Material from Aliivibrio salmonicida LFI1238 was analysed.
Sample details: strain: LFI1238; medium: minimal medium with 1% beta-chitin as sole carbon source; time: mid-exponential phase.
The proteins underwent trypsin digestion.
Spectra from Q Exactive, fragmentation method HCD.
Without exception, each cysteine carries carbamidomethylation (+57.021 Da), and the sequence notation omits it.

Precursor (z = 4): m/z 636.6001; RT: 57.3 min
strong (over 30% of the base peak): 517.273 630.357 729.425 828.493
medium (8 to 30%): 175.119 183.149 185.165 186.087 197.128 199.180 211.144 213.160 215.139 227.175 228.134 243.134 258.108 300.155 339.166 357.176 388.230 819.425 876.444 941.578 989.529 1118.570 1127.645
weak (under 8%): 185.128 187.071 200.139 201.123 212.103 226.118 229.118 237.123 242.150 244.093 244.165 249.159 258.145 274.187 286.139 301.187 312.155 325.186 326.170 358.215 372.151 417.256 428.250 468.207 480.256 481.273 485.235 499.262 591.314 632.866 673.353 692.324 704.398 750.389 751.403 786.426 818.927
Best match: LAKDYLDGLELNAGELVVLENVR, 0.99
Molecular formula: C113H187N29O37; Theoretical neutral mass: 2542.3643 Da; Error: +2.8 ppm; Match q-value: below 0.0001; Source protein: Phosphoglycerate kinase (pgk, B6EMW2); Protein positions: 91-113; Organism: Aliivibrio salmonicida
Ions assigned: {"y1": 175.12, "b2": 185.13, "internal LV-CO": 185.17, "internal NA": 186.09, "internal GE": 187.07, "internal AK": 200.14, "internal LD-CO": 201.12, "internal LV": 213.16, "internal LE-CO": 215.14, "internal LN": 228.13, "internal LD": 229.12, "internal LE": 243.13, "internal EN": 244.09, "internal AGE": 258.11, "y2": 274.19, "internal LDG": 286.14, "internal GLE": 300.16, "internal ELN-H2O": 339.17, "internal ELN": 357.18, "internal NAGE": 372.15, "y3": 388.23, "b4": 428.25, "y4-H2O": 499.26, "y4": 517.27, "b5": 591.31, "y5": 630.36, "b12++": 673.35, "b6": 704.40, "y6": 729.43, "b7": 819.43, "y7": 828.49, "b8": 876.44, "y8": 941.58, "b9": 989.53, "b10": 1118.57, "y10": 1127.65}